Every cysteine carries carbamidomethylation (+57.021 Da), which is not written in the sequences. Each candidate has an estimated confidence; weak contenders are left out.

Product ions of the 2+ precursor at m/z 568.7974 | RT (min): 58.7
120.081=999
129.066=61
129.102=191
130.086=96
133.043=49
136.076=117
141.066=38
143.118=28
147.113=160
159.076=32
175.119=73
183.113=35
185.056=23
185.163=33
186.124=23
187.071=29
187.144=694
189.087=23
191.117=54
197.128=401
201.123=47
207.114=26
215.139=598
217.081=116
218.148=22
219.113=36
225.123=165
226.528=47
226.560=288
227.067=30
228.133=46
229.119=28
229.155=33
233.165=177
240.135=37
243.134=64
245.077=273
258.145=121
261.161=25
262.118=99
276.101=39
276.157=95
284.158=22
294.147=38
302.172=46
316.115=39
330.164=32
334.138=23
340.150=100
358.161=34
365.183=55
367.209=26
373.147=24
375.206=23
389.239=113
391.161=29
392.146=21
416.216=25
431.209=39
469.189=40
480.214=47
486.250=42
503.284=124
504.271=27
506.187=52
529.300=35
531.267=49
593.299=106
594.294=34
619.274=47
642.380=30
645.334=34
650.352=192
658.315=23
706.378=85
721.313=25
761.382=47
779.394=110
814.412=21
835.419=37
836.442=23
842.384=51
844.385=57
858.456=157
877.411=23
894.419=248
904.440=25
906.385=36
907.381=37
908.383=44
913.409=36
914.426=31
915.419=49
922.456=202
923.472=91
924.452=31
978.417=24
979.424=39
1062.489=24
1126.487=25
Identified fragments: y1-H2O 129.102 | y1-NH3 130.086 | y1 147.113 | a2 187.144 | b2-H2O 197.128 | y2-NH3 201.123 | b2 215.139 | y2 218.148 | b3-H2O 284.158 | b3 302.172 | LSE internal 330.164 | y3 365.183 | y4-CH4SO 416.216 | b4 431.209 | y4 480.214 | y5-CH4SO 529.300 | y5 593.299 | y6-CH4SO 642.380 | y6 706.378 | y7 835.419 | y8-CH4SO 858.456 | y8-H2O 904.440 | y8 922.456
Best match: TLSEIIDM[Oxidation]AK, 99%
Modifications: oxidation on M8
Molecular formula: C48H85N11O18S
Matched intensity: 36%
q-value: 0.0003
Taxon: Fervidobacterium changbaicum
Order not shown by the fragments: T1-L2

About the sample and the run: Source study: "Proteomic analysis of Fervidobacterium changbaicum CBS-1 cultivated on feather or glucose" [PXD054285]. The sample was sourced from Fervidobacterium changbaicum. Recorded for this sample: strain: CBS-1; genome: CP026721. Enzymatic digestion was performed using trypsin. Instrument = Orbitrap Exploris 480.